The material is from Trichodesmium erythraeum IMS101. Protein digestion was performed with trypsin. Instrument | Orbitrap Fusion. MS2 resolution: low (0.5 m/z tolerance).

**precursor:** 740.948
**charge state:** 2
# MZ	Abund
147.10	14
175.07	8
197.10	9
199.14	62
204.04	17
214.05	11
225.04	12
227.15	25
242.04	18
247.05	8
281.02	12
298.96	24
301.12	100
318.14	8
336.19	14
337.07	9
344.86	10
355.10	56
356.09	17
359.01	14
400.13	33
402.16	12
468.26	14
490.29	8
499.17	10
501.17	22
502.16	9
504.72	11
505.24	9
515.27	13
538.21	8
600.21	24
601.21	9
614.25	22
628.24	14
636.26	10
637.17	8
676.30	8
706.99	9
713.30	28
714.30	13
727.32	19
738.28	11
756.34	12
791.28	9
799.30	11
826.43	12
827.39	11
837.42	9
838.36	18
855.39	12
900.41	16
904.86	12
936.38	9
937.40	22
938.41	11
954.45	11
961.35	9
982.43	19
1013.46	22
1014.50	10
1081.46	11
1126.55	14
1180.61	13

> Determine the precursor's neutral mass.
The m/z less the proton mass (1.00728), all multiplied by 2, is 1479.881 Da.

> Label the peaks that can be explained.
147.10 (y1), 204.04 (y2), 301.12 (y3), 400.13 (y4), 499.17 (y5), 636.26 (y6), 799.30 (y7), 900.41 (y8), 1013.46 (y9), 1126.55 (y10), 227.15 (b2), 355.10 (b3), 468.26 (b4), 982.43 (b8), 1081.46 (b9), 1180.61 (b10), 199.14 (a2), 954.45 (a8), 356.09 (b3 iso1), 1014.50 (y9 iso1)

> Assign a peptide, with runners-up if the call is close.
{"LIQILTYHVVPGK": "99%"}

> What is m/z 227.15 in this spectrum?
The signal at m/z 227.15 corresponds to b2, namely the first 2 residues (LI), charge 1+.

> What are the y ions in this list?
y1, y2, y3, y4, y5, y6, y7, y8, y9 and y10.